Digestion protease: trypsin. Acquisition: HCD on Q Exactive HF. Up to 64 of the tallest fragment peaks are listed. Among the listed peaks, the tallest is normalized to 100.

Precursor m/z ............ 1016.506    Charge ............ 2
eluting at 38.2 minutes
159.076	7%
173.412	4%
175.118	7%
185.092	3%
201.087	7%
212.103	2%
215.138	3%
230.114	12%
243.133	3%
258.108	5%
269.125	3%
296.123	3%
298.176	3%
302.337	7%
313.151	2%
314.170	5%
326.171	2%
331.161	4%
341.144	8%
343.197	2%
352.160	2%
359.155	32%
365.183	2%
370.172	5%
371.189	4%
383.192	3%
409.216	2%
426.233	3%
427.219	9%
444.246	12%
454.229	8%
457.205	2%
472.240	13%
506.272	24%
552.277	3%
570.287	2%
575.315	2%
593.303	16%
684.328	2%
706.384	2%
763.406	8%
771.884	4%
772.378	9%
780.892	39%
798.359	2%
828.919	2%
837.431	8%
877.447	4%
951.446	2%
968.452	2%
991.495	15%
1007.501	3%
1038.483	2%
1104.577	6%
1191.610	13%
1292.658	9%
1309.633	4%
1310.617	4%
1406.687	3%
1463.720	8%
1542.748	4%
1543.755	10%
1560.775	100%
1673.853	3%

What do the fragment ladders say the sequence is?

Precursor at m/z 1016.506 and 2+, hence neutral mass 2030.997 Da.

Reading the y ions from the C-terminus, with water plus a proton (19.018) as the start:
y1 175.118: +156.100 = R
y3 409.216: +234.098 = a gap that may be A + Y, or F + S, or H + P (this step gives no order)
y4 506.272: +97.056 = P
y5 593.303: +87.031 = S
y6 706.384: +113.081 = L/I
y7 763.406: +57.022 = G
y8 877.447: +114.041 = N
y9 991.495: +114.048 = N
y10 1104.577: +113.082 = L/I
y11 1191.610: +87.033 = S
y12 1292.658: +101.048 = T
y13 1406.687: +114.029 = N
y14 1463.720: +57.033 = G
y15 1560.775: +97.055 = P
y16 1673.853: +113.078 = L/I
From the last y ion to the intact peptide (MH+): 358.15 = unidentified residues

Take a proton (1.007) as the start and read the b series from the N-terminus:
b2 159.076: +158.069 = a gap that may be A + S, or G + T (this step gives no order)
b3 230.114: +71.038 = A
b4 359.155: +129.041 = E
b5 472.240: +113.085 = L/I

Together the steps give [gap 158.069]AELPGNTSLNNGLSP[gap 234.098]R, with each open stretch written as its mass. Mass does not tell L from I, so L stands for either.

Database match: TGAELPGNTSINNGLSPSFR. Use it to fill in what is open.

158.069 Da is TG, whose residues add up to 158.069.
234.098 Da is SF, whose residues add up to 234.100.
Its calculated mass is 2031.002 Da, and the precursor gives 2030.997.

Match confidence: high, 99%
Labelled peaks: b2 159.076, y1 175.118, int. SP 185.092, int. AE 201.087, b3-H2O 212.103, int. EL-CO 215.138, b3 230.114, int. EL 243.133, int. GAE 258.108, int. PGN 269.125, int. LSP 298.176, int. AEL 314.170, a4 331.161, b4-H2O 341.144, b4 359.155, int. PGNT 370.172, int. GAEL 371.189, y3 409.216, a5 444.246, b5-H2O 454.229, int. PGNTS 457.205, b5 472.240, y4 506.272, int. PGNTSI 570.287, y5 593.303, y6 706.384, y7 763.406, y15-H2O++ 771.884, y15-NH3++ 772.378, y15++ 780.892, y16-NH3++ 828.919, y16++ 837.431, y8 877.447, y9 991.495, p-H2O++ 1007.501, y10 1104.577, y11 1191.610, y12 1292.658, y13 1406.687, y14 1463.720, y15-NH3 1543.755, y15 1560.775, y16 1673.853